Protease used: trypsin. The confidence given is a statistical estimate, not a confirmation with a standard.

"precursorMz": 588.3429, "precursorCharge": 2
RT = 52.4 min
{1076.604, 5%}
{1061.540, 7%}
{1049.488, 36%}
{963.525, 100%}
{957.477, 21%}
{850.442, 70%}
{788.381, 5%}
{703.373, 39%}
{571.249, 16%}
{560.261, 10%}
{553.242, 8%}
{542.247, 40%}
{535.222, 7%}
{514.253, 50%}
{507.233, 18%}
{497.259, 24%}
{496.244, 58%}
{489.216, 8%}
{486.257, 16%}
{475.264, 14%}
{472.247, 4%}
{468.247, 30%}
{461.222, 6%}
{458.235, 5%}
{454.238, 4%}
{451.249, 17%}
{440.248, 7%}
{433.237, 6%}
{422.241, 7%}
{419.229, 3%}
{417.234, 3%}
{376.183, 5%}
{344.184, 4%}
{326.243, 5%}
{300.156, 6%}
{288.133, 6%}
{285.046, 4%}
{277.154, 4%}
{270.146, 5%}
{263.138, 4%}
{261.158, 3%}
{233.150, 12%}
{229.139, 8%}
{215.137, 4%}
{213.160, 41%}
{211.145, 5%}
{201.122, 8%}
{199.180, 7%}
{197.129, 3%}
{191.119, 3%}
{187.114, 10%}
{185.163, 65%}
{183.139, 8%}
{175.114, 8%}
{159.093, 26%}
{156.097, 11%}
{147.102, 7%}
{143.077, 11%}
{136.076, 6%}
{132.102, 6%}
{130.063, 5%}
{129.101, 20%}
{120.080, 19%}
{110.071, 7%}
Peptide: VILFDINSVR
Certainty: favoured
Other possibilities: VILFDLNSVR (outside chance)
Leucine and isoleucine cannot be told apart here.
Neutral mass: 1174.671 Da
Peaks accounted for for the first candidate: 120.080 = imm. F | 185.163 = a(2) | 213.160 = b(2) | 326.243 = b(3) | 376.183 = int LFD | 458.235 = y(4)-NH3 | 475.264 = y(4) | 703.373 = y(6) | 850.442 = y(7) | 963.525 = y(8) | 1076.604 = y(9)